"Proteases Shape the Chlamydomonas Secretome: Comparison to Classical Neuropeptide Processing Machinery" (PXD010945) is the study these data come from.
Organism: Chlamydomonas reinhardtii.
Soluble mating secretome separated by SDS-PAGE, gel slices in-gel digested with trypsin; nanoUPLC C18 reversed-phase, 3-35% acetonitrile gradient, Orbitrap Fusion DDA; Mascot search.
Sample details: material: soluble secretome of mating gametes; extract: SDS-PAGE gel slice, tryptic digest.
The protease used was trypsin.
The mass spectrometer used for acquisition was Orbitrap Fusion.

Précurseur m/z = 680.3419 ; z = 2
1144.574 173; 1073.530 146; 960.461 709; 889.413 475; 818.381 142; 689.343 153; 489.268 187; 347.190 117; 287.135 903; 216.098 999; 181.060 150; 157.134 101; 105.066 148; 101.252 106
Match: SQALAAEAEAAAEK (0.99)
PTMs: none
Calculated monoisotopic mass: 1358.6678 Da
Error: +1.1 ppm
Share of listed intensity explained: 89%
Backbone bonds with an ion: 8 of 13
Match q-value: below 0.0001
Protein's organism: Chlamydomonas reinhardtii
Observed mass: 1358.669 Da
Residues the ladder does not order: S1-Q2, A8-E9, A12-K14
Interpreted peaks:
- b2, 216.098
- b3, 287.135
- y3, 347.190
- y5, 489.268
- y7, 689.343
- y8, 818.381
- y9, 889.413
- y10, 960.461
- y11, 1073.530
- y12, 1144.574